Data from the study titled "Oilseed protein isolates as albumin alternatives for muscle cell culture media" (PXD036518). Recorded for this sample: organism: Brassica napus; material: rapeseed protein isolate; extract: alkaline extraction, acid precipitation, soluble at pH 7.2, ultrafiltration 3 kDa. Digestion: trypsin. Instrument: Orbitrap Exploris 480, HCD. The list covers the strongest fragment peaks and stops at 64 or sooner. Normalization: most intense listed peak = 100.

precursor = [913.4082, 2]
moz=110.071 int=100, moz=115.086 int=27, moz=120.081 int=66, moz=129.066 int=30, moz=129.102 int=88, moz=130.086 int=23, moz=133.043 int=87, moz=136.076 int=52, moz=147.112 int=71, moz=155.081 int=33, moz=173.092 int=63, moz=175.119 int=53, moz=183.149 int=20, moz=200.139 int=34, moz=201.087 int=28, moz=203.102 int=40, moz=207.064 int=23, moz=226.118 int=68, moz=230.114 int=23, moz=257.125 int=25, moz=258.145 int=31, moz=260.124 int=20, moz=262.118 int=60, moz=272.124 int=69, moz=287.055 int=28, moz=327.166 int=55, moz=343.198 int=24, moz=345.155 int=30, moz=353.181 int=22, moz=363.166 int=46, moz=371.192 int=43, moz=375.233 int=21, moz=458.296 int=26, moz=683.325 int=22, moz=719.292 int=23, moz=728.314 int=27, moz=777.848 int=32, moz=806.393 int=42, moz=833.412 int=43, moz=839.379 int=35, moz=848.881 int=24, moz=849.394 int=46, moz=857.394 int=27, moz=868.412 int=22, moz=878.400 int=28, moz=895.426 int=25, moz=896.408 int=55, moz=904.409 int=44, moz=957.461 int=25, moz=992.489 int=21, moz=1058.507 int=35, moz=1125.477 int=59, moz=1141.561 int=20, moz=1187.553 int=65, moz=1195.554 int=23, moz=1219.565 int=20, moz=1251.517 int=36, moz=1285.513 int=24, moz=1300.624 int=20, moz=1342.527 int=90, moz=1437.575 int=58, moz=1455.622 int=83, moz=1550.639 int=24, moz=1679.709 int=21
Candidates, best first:
1. EAAVLGC[Carbamidomethyl]PAC[Carbamidomethyl]AEGELEK with a sodium ion in place of a proton (+21.982 Da) (unlocalised), strong
Neutral mass: 1824.802 Da
Marked peaks: y(1) 147.112 | y(10) 1125.477 | y(11) 1285.513 | y(12) 1342.527 | y(13) 1455.622 | y(13) 2+ 728.314 | y(14) 2+ 777.848 | y(16) 2+ 848.881 | b(2) 201.087 | b(3) 272.124 | b(4) 371.192 | b(12) 1251.517 | b(14) 1437.575 | b(16) 1679.709 | y(1)-H2O 129.102 | y(1)-NH3 130.086 | y(2)-H2O 258.145 | b(4)-H2O 353.181 | b(7)-H2O 683.325 | a(2) 173.092 | a(4) 343.198 | p-H2O 2+ 904.409 | C(cam) immonium 133.043